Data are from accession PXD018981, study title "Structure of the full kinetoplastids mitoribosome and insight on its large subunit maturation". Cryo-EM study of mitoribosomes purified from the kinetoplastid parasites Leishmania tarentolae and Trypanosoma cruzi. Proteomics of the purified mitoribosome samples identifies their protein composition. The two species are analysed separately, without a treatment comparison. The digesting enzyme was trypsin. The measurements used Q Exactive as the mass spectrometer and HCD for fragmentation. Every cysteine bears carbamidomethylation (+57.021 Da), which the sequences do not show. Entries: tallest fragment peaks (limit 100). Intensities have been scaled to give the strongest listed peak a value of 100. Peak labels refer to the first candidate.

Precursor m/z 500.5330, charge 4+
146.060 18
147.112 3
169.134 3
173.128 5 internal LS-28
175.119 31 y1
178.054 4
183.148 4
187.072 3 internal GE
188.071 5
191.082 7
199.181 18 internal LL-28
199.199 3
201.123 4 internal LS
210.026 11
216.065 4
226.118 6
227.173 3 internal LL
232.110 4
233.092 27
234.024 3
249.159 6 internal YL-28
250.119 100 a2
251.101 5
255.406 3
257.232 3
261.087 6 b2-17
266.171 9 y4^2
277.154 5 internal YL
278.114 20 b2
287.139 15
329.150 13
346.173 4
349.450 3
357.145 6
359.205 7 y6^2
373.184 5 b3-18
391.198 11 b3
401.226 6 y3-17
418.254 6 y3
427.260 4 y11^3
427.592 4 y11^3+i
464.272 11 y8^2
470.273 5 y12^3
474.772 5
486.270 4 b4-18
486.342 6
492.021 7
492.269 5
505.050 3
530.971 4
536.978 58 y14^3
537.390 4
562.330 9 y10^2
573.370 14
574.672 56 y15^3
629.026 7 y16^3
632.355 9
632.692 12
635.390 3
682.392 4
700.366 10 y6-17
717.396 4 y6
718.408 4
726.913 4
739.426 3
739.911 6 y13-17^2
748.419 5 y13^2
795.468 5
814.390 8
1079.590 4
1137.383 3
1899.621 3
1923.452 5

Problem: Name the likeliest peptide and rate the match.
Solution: NYLLSERPVPLGEISRR
Confidence: 0.99

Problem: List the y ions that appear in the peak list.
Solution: y1, y3, y4, y6, y8, y10, y11, y12, y13, y14, y15 and y16.